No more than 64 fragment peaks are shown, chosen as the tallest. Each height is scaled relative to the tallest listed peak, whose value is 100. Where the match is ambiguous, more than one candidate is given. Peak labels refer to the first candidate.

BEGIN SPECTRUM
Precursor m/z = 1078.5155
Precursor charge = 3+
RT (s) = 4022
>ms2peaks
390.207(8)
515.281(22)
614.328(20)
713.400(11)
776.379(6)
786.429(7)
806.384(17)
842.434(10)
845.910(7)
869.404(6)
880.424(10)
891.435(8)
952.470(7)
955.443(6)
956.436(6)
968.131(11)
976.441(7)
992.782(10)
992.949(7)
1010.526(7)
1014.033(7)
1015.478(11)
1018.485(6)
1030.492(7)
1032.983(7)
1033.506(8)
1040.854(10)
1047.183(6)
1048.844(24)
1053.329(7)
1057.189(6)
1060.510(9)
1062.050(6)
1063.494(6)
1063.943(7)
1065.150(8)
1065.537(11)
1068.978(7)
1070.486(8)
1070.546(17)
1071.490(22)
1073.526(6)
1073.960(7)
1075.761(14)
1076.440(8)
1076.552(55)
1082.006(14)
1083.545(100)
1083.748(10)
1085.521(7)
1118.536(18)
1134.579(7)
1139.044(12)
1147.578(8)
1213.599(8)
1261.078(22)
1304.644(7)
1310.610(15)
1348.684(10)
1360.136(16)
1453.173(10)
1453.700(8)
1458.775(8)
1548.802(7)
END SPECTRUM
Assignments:
1261.08  y21++
614.33  b5+
806.38  y13++
1360.14  y23++
1310.61  y22++
1139.04  y19++
713.40  b6+
842.43  b7+
1453.17  y24++
1063.49  y8-NH3+
Possible identities:
* SQIWVVEDGTVNFFPGTFEEYKEDLQR | 90%
Monoisotopic mass: 3232.5353 Da
Share of listed intensity explained: 18%
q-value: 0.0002
Order taken from the database: S1-I3, G9-F14, P15-R27

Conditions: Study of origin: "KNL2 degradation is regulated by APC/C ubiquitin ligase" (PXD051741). Organism: Arabidopsis thaliana. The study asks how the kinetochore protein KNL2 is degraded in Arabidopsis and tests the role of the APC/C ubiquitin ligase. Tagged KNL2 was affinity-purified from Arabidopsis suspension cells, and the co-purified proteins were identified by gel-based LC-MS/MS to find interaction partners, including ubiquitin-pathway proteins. The sample: extract: IgG bead affinity purification, in-gel tryptic digest. The digest was prepared with trypsin. Spectrometer: maXis.